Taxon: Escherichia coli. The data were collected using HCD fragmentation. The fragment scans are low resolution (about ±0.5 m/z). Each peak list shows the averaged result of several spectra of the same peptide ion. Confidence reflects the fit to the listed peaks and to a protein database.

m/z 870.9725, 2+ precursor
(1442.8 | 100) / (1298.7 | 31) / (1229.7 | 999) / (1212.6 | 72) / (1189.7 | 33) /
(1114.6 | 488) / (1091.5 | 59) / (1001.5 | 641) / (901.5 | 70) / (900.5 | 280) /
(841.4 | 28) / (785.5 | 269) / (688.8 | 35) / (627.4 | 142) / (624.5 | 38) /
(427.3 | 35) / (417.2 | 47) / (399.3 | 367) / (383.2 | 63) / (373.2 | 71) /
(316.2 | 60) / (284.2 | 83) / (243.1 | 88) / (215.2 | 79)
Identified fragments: 373.2 y3 +VVR | 785.5 y7 | 900.5 y8 +D | 1001.5 y9 +T | 1114.6 y10 +L | 1229.7 y11 +D | 399.3 b4 | 627.4 b6 +ID | 841.4 b8 +LT | 1212.6 y11-NH3 | 901.5 y8 M+1
Proposed peptide: PTTVIDLTDDTPVVVR - 90%
Monoisotopic mass: 1739.9305 Da; Explained intensity: 82%; Cleavages seen: 7 of 15; Taxon: Escherichia coli; Residues whose order the peaks leave open: P1-V4, D10-V13, V14-R16